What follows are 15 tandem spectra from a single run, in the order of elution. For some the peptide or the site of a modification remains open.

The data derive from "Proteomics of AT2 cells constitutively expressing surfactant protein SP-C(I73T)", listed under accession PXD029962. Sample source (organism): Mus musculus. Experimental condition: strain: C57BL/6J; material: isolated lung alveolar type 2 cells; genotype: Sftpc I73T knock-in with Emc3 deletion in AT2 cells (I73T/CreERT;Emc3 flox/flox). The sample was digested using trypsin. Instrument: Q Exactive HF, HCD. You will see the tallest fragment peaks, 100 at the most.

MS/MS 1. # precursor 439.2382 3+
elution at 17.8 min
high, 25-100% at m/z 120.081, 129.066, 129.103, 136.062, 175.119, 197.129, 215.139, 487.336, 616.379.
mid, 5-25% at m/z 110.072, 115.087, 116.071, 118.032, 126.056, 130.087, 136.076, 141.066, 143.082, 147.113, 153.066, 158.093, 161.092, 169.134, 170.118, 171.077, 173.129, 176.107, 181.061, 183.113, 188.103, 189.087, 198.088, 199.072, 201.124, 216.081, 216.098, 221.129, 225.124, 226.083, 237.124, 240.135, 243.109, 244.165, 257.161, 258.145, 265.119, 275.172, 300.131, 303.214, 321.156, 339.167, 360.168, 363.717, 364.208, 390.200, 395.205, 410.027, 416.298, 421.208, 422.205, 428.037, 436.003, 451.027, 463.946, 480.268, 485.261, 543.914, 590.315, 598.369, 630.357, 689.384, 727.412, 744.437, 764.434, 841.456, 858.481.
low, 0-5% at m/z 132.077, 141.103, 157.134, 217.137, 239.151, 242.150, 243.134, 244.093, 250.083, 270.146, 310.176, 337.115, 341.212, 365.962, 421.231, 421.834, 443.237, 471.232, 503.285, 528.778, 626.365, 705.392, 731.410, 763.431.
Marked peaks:
y1 175.119
a2 215.139
y4 487.336
y5 616.379
y6 744.437
y7 858.481
y2 303.214
y3 416.298
y1-NH3 158.093
b2-H2O 225.124
y6-NH3++ 364.208
y6-H2O++ 363.717
y6-NH3 727.412
y8++ 480.268
y5-H2O 598.369
y7-NH3 841.456
b3-H2O 339.167
y9-NH3++ 528.778
y7-NH3++ 421.231
b2 243.134
Sequence: EINTNQEALKR, very high
Elemental formula: C54H94N18O20; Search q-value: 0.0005

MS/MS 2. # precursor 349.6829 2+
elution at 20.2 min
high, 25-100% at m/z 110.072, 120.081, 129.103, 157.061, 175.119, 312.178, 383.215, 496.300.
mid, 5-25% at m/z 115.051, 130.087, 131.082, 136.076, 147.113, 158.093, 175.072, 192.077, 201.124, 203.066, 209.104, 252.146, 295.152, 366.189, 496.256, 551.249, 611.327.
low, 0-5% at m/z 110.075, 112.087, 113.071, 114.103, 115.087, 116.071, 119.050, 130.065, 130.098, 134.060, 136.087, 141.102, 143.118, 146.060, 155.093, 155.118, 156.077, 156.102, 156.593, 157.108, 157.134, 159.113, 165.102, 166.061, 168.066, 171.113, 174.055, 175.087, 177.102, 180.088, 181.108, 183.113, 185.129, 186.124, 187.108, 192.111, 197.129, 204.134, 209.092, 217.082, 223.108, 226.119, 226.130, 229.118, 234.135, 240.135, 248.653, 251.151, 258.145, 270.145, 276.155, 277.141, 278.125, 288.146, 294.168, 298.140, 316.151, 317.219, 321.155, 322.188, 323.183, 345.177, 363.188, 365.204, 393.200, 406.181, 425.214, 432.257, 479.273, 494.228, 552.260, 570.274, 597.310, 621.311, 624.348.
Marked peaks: nothing assigned
Sequence: no peptide assigned

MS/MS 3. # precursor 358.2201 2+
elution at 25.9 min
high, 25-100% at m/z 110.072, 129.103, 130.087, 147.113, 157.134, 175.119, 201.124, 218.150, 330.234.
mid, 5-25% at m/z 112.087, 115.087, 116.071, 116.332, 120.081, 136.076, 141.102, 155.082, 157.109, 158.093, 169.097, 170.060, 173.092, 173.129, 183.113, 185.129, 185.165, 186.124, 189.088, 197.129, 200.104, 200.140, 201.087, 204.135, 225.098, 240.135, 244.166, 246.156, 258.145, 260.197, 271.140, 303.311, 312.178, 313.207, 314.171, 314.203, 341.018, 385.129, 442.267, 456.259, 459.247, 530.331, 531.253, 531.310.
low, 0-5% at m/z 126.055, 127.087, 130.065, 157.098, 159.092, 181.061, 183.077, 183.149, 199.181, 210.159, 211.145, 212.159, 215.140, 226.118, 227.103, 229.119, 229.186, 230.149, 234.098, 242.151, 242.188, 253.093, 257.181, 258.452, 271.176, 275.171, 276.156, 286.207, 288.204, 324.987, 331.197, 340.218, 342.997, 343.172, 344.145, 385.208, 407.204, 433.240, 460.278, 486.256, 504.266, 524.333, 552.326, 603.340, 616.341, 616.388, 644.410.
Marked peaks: nothing assigned
Sequence: no confident match

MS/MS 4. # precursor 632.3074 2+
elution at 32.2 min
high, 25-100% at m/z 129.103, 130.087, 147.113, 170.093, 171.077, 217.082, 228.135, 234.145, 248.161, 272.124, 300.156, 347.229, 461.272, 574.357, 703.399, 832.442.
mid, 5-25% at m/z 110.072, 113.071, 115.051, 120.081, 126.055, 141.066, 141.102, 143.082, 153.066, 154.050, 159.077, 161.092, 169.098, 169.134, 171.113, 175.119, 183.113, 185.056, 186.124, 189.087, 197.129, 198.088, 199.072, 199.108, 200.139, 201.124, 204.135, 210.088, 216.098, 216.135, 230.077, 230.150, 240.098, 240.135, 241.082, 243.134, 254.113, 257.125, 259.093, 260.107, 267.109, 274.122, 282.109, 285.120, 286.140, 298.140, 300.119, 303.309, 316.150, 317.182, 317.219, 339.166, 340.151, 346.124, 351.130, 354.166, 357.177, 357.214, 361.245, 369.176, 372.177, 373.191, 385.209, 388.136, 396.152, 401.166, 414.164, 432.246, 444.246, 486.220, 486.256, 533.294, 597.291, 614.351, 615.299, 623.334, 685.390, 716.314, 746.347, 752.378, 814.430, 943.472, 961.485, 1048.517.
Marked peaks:
y1-H2O 129.103
y2 234.145
y1 147.113
y4 461.272
y7 832.442
y5 574.357
y1-NH3 130.087
y6 703.399
y3 347.229
b3-H2O 198.088
y9 1048.517
y8 961.485
b4-H2O 285.120
b3 216.098
y4-NH3 444.246
y2-H2O 216.135
internal EEIN 486.220
y7-H2O 814.430
internal EEI 372.177
y6-H2O 685.390
internal EIN 357.177
y8-H2O 943.472
b2 115.051
internal EIN-H2O 339.166
b5-H2O 414.164
internal SEE 346.124
internal EEE 388.136
internal EEI-H2O 354.166
Sequence: GGTSEEEINLSK, very high
Elemental formula: C51H86N14O23; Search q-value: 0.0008

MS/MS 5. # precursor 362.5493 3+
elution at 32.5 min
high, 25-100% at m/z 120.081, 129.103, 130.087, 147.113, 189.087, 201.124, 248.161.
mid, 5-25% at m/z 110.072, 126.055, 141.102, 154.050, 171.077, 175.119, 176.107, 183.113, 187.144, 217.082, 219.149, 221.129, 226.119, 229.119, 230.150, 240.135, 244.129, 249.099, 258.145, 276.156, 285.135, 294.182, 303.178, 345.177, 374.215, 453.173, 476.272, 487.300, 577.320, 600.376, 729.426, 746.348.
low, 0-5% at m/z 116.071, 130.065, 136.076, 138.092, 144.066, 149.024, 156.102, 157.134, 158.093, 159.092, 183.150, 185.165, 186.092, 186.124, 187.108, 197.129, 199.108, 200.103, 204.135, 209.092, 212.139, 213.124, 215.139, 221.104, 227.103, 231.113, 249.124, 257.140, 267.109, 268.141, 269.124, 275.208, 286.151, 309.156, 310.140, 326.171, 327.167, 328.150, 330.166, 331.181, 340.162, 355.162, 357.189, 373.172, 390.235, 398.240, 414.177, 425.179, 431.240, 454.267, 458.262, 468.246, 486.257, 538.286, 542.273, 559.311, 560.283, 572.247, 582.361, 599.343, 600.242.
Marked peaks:
a2 201.124
y3 374.215
y1 175.119
y2 303.178
b2 229.119
y4 487.300
y6 729.426
b4 486.257
a4 458.262
y2-NH3 286.151
y1-NH3 158.093
b4-H2O 468.246
y3-NH3 357.189
b5 599.343
Sequence: LDKELLAQR, high
Elemental formula: C47H84N14O15; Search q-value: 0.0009

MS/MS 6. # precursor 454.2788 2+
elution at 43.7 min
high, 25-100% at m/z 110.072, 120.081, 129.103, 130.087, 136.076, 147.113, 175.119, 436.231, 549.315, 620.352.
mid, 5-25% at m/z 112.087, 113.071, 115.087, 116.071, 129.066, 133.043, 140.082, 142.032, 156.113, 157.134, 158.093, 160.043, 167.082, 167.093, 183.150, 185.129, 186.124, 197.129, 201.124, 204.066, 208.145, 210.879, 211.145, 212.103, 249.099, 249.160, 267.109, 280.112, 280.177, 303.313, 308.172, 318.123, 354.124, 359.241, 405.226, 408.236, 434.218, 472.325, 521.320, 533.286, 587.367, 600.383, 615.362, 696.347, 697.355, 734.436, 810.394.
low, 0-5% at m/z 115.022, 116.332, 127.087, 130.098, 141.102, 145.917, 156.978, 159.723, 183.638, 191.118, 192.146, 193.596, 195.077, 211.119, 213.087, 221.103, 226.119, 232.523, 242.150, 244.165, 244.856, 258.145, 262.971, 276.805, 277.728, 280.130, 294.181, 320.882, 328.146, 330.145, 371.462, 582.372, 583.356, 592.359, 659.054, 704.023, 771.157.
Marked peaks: nothing assigned
Sequence: unknown

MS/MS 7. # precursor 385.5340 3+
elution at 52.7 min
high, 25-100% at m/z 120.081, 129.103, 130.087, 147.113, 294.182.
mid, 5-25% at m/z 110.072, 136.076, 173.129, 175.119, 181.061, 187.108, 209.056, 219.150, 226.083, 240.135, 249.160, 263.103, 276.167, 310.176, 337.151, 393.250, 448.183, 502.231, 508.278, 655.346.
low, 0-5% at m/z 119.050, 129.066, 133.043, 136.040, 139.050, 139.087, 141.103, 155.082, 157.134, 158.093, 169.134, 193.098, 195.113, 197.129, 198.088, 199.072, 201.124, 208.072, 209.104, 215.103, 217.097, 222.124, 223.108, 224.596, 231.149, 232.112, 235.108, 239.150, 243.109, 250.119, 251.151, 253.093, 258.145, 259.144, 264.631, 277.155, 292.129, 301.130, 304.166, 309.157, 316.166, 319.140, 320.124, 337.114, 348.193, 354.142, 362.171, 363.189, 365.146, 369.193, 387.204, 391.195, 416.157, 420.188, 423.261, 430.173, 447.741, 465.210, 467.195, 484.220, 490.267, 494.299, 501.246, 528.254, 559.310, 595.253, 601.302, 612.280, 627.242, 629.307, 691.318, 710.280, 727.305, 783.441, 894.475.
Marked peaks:
Imm-F 120.081
y1-H2O 129.103
y1 147.113
y2 294.182
y1-NH3 130.087
b2-H2O 226.083
y4 508.278
y5 655.346
y3 393.250
y4-H2O 490.267
internal FDV 362.171
y7-NH3 894.475
b3-H2O 354.142
y2-NH3 277.155
y7-NH3++ 447.741
y3++ 197.129
y6 783.441
b5-H2O 629.307
Sequence: ENQKFDVFK, very high
Elemental formula: C53H79N13O16; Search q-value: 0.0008

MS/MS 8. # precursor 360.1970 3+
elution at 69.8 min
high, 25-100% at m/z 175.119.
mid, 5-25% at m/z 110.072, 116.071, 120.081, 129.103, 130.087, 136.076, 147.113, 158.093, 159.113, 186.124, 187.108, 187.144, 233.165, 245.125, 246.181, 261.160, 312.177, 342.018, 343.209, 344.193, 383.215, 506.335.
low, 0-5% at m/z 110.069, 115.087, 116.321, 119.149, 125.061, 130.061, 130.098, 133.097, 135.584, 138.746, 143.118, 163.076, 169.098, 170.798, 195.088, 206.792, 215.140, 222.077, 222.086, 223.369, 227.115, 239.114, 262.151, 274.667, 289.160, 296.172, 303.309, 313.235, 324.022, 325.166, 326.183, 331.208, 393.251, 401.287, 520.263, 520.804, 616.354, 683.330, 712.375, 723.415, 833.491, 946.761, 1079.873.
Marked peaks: nothing assigned
Sequence: unidentified

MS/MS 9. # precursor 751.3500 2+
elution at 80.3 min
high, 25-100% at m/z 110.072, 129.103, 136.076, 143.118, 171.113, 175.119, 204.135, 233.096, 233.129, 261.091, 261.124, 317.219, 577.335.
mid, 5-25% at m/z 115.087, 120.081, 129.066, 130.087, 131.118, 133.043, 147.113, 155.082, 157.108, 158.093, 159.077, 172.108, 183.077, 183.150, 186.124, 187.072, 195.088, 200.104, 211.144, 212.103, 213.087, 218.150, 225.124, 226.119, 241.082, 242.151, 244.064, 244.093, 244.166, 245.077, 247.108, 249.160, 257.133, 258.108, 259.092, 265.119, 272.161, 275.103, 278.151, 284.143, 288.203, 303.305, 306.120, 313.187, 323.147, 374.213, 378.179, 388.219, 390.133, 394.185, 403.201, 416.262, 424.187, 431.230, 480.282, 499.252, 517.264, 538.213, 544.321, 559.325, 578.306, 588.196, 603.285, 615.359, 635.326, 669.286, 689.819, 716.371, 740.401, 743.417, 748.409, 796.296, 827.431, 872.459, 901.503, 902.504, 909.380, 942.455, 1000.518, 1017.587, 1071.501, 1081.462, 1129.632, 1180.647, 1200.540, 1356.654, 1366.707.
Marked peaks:
y5 577.335
a2 143.118
y1-H2O 129.103
y2 204.135
y3 317.219
Imm-Y 136.076
b2 171.113
y1 147.113
y1-NH3 130.087
y7 827.431
y8 942.455
y6 740.401
y2-H2O 186.124
internal PYIG 431.230
y9 1071.501
internal YPY 424.187
y4 480.282
y10 1200.540
internal MEE 390.133
b3-H2O 284.143
Sequence: GIMEEDSYPYIGK, very high
Elemental formula: C67H100N14O23S; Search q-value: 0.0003
Probably mixed in: DAGEGGLSLAIEGPSK (2+, m/z 750.89): b2 187.072, b3 244.093, y4 388.219, y5 517.264, y9 901.503

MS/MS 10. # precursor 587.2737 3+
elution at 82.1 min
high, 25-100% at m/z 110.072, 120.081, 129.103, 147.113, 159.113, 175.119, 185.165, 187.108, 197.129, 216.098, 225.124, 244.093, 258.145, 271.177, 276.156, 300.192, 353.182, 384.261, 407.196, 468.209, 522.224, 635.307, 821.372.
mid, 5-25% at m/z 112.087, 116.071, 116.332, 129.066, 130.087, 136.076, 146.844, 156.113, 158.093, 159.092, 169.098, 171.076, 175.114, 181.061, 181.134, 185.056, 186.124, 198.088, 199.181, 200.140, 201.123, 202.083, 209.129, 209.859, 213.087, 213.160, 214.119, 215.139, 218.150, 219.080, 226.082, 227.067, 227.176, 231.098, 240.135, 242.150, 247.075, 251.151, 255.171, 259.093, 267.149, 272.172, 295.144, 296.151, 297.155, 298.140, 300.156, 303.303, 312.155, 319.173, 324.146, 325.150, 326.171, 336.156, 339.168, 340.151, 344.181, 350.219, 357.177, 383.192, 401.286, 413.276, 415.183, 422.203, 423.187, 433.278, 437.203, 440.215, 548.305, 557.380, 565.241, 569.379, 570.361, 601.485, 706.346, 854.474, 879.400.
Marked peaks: nothing assigned
Sequence: no peptide assigned

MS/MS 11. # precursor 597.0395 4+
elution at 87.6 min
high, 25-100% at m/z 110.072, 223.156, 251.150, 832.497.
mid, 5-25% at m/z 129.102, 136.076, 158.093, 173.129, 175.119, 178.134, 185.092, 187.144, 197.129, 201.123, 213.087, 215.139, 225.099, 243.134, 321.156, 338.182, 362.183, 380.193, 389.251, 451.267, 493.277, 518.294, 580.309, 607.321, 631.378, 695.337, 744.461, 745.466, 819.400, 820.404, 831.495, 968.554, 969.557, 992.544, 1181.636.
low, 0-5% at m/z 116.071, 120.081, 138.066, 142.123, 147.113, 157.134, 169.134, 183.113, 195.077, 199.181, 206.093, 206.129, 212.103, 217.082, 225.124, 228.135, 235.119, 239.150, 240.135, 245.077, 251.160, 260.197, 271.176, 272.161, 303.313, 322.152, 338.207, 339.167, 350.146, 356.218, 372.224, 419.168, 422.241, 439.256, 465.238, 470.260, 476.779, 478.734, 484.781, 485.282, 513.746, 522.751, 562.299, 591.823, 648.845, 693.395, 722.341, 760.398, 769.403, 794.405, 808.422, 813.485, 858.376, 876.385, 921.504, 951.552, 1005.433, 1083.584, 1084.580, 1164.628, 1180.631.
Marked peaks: nothing assigned
Sequence: unknown
Some peaks fit a peptide that may have been co-isolated: HLEINPDHSIIETLR (3+, m/z 596.32): y1 175.119, b2 251.150, b3 380.193, y3 389.251, b4 493.277, y4 518.294, b5 607.321, y5 631.378, y6 744.461, b7 819.400, y7 831.495, y8 968.554, y9 1083.584, y10 1180.631

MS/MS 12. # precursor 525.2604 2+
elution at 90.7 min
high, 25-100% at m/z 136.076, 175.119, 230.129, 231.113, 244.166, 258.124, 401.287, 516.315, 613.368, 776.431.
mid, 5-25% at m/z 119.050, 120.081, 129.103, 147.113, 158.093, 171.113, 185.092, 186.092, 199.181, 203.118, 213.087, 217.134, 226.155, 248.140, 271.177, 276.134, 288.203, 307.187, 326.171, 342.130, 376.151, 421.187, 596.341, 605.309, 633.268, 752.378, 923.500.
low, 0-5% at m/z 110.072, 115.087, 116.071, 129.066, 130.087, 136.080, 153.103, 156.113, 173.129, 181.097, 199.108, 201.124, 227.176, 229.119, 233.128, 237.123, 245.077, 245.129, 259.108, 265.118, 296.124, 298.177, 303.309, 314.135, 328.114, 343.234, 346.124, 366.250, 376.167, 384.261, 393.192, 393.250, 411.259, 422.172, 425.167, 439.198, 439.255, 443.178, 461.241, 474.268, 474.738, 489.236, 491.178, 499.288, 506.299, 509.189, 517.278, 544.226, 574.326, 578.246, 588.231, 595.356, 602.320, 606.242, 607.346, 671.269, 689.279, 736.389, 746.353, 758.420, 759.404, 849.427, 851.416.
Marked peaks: nothing assigned
Sequence: unidentified
Some peaks fit a peptide that may have been co-isolated: LSPFMADIR (2+, m/z 525.28): y1 175.119, b2 201.124, y2 288.203, b3 298.177, y4 474.268, y5 605.309, y6 752.378, y7 849.427

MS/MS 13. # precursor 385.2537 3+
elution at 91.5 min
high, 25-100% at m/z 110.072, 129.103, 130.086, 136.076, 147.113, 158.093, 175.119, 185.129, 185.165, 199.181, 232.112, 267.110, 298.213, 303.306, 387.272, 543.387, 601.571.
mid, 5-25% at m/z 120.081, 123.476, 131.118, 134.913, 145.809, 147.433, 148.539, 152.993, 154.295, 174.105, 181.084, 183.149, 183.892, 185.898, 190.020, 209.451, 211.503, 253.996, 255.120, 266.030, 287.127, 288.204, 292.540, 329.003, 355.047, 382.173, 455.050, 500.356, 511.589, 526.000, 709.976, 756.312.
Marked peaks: nothing assigned
Sequence: not identified

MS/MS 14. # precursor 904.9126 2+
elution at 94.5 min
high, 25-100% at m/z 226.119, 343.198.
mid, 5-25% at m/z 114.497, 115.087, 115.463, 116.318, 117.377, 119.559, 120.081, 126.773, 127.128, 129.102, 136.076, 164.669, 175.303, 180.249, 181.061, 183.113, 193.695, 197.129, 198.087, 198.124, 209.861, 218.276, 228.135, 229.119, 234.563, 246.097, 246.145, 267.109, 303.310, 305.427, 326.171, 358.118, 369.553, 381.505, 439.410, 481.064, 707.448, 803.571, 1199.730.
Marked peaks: nothing assigned
Sequence: unknown

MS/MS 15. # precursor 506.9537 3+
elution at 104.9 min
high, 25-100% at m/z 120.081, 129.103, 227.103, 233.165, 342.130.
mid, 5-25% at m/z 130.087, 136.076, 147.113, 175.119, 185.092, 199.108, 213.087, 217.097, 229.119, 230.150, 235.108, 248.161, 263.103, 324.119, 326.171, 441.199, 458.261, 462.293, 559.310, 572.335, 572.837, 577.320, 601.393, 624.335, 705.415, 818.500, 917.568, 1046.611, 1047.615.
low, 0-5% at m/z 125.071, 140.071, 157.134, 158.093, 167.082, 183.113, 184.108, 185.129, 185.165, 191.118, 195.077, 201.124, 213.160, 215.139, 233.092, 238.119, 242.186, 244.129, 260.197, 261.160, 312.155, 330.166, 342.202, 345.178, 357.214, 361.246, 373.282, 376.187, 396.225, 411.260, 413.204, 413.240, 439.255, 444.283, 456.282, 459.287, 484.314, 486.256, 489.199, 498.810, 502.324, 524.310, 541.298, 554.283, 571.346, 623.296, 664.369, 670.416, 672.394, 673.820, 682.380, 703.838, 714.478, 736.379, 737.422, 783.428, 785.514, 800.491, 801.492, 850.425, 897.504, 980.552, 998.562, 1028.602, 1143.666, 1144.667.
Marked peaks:
Imm-F 120.081
internal PE 227.103
a2 233.165
y1-H2O 129.103
internal DPE 342.130
internal PE-CO 199.108
y7 818.500
internal PEV 326.171
y2 248.161
y8 917.568
y1 147.113
y6 705.415
y5 577.320
y1-NH3 130.087
y4 462.293
y10++ 572.335
internal DP-CO 185.092
internal DP 213.087
internal DPEV 441.199
y9 iso1 1047.615
y9 1046.611
y2-H2O 230.150
internal FD-CO 235.108
internal LKDT 458.261
y5-H2O 559.310
internal FD 263.103
internal DPE-H2O 324.119
internal EV 229.119
b2 261.160
internal EVL 342.202
internal DTL-H2O 312.155
internal PEVL 439.255
internal VL-CO 185.165
internal KD 244.129
internal LK 242.186
y3 361.246
internal EV-CO 201.124
internal PEVLKD 682.380
y10 1143.666
internal TL 215.139
internal LKD 357.214
b3 376.187
internal VLKD 456.282
internal VL 213.160
y9-H2O 1028.602
y7-H2O 800.491
internal FDPE 489.199
internal KDT 345.178
internal DTL 330.166
y4-H2O 444.283
y8++ 459.287
Sequence: LFDPEVLKDTLTK, very high
Elemental formula: C70H115N15O22; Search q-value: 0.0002
Probably mixed in: QTALVELLK (2+, m/z 507.81): y2 260.197, y3 373.282, y4 502.324, y5 601.393, y6 714.478, y7 785.514